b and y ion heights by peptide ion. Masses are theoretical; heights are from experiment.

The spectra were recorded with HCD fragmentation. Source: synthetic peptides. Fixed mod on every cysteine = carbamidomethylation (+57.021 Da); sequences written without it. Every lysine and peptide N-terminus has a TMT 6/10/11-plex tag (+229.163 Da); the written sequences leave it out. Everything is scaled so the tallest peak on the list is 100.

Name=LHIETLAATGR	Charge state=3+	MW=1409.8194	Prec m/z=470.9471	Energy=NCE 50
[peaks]
1) 175.119|17 y1
2) 232.140|6 y2
3) 240.660|13 b2 2+
4) 297.202|2 b3 2+
5) 333.188|6 y3
6) 343.254|100 b1
7) 361.724|3 b4 2+
8) 404.225|11 y4
9) 475.262|19 y5
10) 480.313|79 b2
11) 588.346|4 y6
12) 593.397|3 b3
13) 689.394|3 y7
14) 722.440|2 b4
15) 818.437|1 y8

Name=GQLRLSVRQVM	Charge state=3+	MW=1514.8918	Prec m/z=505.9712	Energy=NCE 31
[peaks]
1) 150.058|100 y1
2) 249.127|21 y2
3) 342.721|93 b4 2+
4) 415.250|79 b2
5) 492.314|57 b7 2+
6) 570.364|71 b8 2+
7) 615.361|36 y10 2+
8) 719.387|64 y6
9) 832.471|43 y7

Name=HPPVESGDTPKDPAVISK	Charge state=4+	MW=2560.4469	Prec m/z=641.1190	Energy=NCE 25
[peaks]
1) 288.700|12 y3 2+
2) 330.705|25 b4 2+
3) 367.229|44 b1
4) 376.276|44 y1
5) 395.226|44 b5 2+
6) 422.279|12 y6 2+
7) 438.742|12 b6 2+
8) 463.308|100 y2
9) 467.253|6 b7 2+
10) 471.634|6 y9 3+
11) 505.317|6 y10 3+
12) 524.767|31 b8 2+
13) 573.642|62 b12 3+
14) 575.291|50 b9 2+
15) 576.392|81 y3
16) 605.993|19 b13 3+
17) 629.672|81 b14 3+
18) 634.691|25 y14 3+
19) 662.695|75 b15 3+
20) 675.460|25 y4
21) 700.389|19 b16 3+
22) 706.948|69 y9 2+
23) 729.400|12 b17 3+
24) 732.416|44 y17 3+
25) 757.471|12 y10 2+
26) 789.446|6 b5
27) 802.446|6 b11 2+
28) 859.959|25 b12 2+
29) 887.012|25 y13 2+
30) 944.004|38 b14 2+
31) 951.533|19 y14 2+
32) 993.538|44 b15 2+
33) 1149.574|6 b9

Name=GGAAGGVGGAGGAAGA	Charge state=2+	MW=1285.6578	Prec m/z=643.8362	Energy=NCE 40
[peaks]
1) 147.076|14 y2
2) 218.114|8 y3
3) 287.192|2 b1
4) 289.151|1 y4
5) 344.213|3 b2
6) 415.250|13 b3
7) 486.287|18 b4
8) 543.309|15 b5
9) 600.330|100 b6
10) 699.399|42 b7
11) 756.420|23 b8
12) 813.442|33 b9
13) 884.479|7 b10
14) 941.500|5 b11
15) 998.522|9 b12
16) 1069.559|2 b13

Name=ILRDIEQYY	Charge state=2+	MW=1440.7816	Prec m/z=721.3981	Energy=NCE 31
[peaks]
1) 182.081|22 y1
2) 343.254|15 b1
3) 345.145|32 y2
4) 364.237|47 b4 2+
5) 420.779|7 b5 2+
6) 456.338|7 b2
7) 473.203|4 y3
8) 485.300|53 b6 2+
9) 549.329|100 b7 2+
10) 612.439|3 b3
11) 630.861|90 b8 2+
12) 715.330|2 y5
13) 727.466|19 b4
14) 840.550|4 b5
15) 969.593|32 b6
16) 986.458|4 y7
17) 1097.652|38 b7
18) 1099.542|20 y8

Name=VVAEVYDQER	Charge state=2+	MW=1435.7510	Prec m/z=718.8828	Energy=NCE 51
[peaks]
1) 175.119|100 y1
2) 304.162|10 y2
3) 329.239|98 b1
4) 428.307|73 b2
5) 432.220|33 y3
6) 499.344|60 b3
7) 547.247|4 y4
8) 628.387|65 b4
9) 710.310|2 y5
10) 727.455|6 b5
11) 809.379|2 y6

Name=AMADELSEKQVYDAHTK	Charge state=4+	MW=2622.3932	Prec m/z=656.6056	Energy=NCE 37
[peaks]
1) 301.207|8 b1
2) 307.695|27 y3 2+
3) 343.213|23 y4 2+
4) 376.276|69 y1
5) 400.727|5 y5 2+
6) 432.248|10 b2
7) 477.323|100 y2
8) 482.258|6 y6 2+
9) 503.285|10 b3
10) 588.661|3 y11 3+
11) 614.382|24 y3
12) 618.312|29 b4
13) 669.370|3 y13 3+
14) 685.419|15 y4
15) 707.712|3 y14 3+
16) 716.366|2 b15 3+
17) 717.389|21 b9 2+
18) 747.354|42 b5
19) 750.049|3 b16 3+
20) 781.418|35 b10 2+
21) 800.446|11 y5
22) 830.953|24 b11 2+
23) 838.972|3 y10 2+
24) 860.439|10 b6
25) 882.488|10 y11 2+
26) 912.484|5 b12 2+
27) 947.471|5 b7
28) 963.510|10 y6
29) 969.998|53 b13 2+
30) 1005.516|15 b14 2+
31) 1062.578|3 y7
32) 1076.513|3 b8

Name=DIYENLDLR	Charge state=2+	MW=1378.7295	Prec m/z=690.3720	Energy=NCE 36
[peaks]
1) 175.119|19 y1
2) 288.203|100 y2
3) 345.197|25 b1
4) 403.230|2 y3
5) 458.281|13 b2
6) 621.345|9 b3
7) 630.357|3 y5
8) 750.387|8 b4
9) 759.400|1 y6
10) 864.430|8 b5
11) 922.463|2 y7
12) 977.514|2 b6
13) 1035.547|5 y8
14) 1092.541|14 b7
15) 1205.625|1 b8

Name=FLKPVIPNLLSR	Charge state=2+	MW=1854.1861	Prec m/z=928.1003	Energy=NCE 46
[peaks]
1) 175.119|41 y1
2) 262.151|11 y2
3) 375.235|8 y3
4) 377.239|100 b1
5) 488.319|9 y4
6) 490.323|52 b2
7) 578.897|25 b6 2+
8) 602.362|2 y5
9) 684.444|10 b8 2+
10) 699.415|37 y6
11) 812.499|8 y7
12) 847.581|39 b3
13) 911.567|4 y8
14) 944.633|5 b4
15) 1008.620|45 y9
16) 1043.702|11 b5
17) 1156.786|4 b6
18) 1365.878|5 y10
19) 1478.962|4 y11
20) 1681.082|3 b11

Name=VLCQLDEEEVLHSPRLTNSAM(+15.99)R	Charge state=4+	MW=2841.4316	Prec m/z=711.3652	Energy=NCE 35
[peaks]
1) 175.119|21 y1
2) 329.239|43 b1
3) 429.219|4 y11 3+
4) 442.323|93 b2
5) 531.280|7 y9 2+
6) 574.796|19 y10 2+
7) 602.353|81 b3
8) 643.325|28 y11 2+
9) 699.867|27 y12 2+
10) 730.412|100 b4
11) 749.401|17 y13 2+
12) 813.923|16 y14 2+
13) 843.496|24 b5
14) 878.444|16 y15 2+
15) 942.965|15 y16 2+
16) 958.523|42 b6
17) 1000.479|25 y17 2+
18) 1057.021|5 y18 2+
19) 1087.566|15 b7
20) 1216.608|10 b8
21) 1345.651|15 b9
22) 1444.719|6 b10

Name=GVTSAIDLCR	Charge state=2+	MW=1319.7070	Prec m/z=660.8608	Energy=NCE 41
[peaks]
1) 175.119|46 y1
2) 287.192|26 b1
3) 335.150|9 y2
4) 386.260|26 b2
5) 448.234|100 y3
6) 487.308|16 b3
7) 563.261|8 y4
8) 574.340|32 b4
9) 645.377|59 b5
10) 747.382|4 y6
11) 758.461|13 b6
12) 834.414|8 y7
13) 873.488|75 b7
14) 935.461|12 y8
15) 986.572|8 b8
16) 1034.530|4 y9
17) 1146.603|4 b9

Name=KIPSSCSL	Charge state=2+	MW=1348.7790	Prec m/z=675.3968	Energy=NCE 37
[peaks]
1) 132.102|9 y1
2) 219.134|18 y2
3) 379.165|10 y3
4) 442.802|48 b4 2+
5) 466.197|3 y4
6) 486.318|37 b5 2+
7) 566.333|48 b6 2+
8) 587.428|100 b1
9) 609.849|22 b7 2+
10) 650.281|32 y6
11) 700.512|38 b2
12) 763.365|9 y7
13) 884.597|6 b4
14) 971.629|6 b5

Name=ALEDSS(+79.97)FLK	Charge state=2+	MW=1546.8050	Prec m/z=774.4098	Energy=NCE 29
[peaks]
1) 301.207|38 b1
2) 376.276|82 y1
3) 414.291|28 b2
4) 489.360|26 y2
5) 543.334|29 b3
6) 636.428|45 y3
7) 658.361|100 b4
8) 745.393|12 b5
9) 803.427|7 y4
10) 890.459|16 y5
11) 1134.528|5 y7
12) 1172.544|12 b8
13) 1247.612|6 y8

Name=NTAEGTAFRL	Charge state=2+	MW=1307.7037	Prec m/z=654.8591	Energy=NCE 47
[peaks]
1) 132.102|4 y1
2) 288.203|17 y2
3) 304.182|3 y5 2+
4) 344.213|100 b1
5) 435.271|12 y3
6) 445.261|94 b2
7) 506.309|10 y4
8) 516.298|92 b3
9) 589.312|4 b9 2+
10) 607.356|4 y5
11) 645.341|75 b4
12) 664.378|41 y6
13) 702.362|74 b5
14) 793.420|5 y7
15) 803.410|61 b6
16) 864.457|7 y8
17) 874.447|21 b7
18) 965.505|7 y9